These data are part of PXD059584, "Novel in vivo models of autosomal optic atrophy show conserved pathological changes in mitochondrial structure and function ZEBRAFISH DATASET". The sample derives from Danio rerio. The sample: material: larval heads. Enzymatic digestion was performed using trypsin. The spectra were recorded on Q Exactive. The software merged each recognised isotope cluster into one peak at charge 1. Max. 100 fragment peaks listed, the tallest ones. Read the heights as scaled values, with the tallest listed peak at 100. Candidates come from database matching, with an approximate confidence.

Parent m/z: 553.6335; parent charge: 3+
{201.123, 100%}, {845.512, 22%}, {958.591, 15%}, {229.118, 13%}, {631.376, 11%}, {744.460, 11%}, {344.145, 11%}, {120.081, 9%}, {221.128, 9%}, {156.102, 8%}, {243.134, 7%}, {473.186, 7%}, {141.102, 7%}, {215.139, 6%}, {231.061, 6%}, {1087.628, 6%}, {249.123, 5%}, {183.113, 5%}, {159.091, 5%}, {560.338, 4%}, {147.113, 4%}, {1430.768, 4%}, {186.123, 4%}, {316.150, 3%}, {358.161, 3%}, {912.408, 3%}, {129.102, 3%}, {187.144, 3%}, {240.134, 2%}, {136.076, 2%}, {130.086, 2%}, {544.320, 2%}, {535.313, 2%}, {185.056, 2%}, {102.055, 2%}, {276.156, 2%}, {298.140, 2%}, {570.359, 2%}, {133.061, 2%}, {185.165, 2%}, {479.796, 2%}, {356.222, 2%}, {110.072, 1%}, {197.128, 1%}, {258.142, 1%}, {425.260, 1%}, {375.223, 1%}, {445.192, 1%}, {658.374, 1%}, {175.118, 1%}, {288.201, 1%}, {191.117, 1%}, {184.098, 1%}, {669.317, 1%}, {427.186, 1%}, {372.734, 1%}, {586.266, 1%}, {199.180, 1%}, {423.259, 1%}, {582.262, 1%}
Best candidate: DIDDLELTLAK(+57.02)VEK - 30%; or DIDDLEITLAK(+57.02)VEK - 30%; or DLDDLEITLAK(+57.02)VEK - 30%
The sequence fits with Ile and with Leu.
Measured neutral mass: 1657.879 Da
Matched peaks for the leading candidate: 147.113 -> y1 | 276.156 -> y2 | 375.223 -> y3 | 560.338 -> y4 | 631.376 -> y5 | 744.460 -> y6 | 372.734 -> y6^2 | 845.512 -> y7 | 423.259 -> y7^2 | 958.591 -> y8 | 479.796 -> y8^2 | 1087.628 -> y9 | 544.320 -> y9^2 | 658.374 -> y11^2 | 1430.768 -> y12 | 229.118 -> b2 | 344.145 -> b3 | 129.102 -> y1-H2O | 130.086 -> y1-NH3 | 258.142 -> y2-H2O | 535.313 -> y9-H2O^2 | 201.123 -> a2 | 316.150 -> a3 | 187.144 -> int LT-CO | 197.128 -> int LT-H2O | 215.139 -> int LT | 231.061 -> int DD | 243.134 -> int LE | 358.161 -> int DLE | 473.186 -> int DDLE | 102.055 -> imm E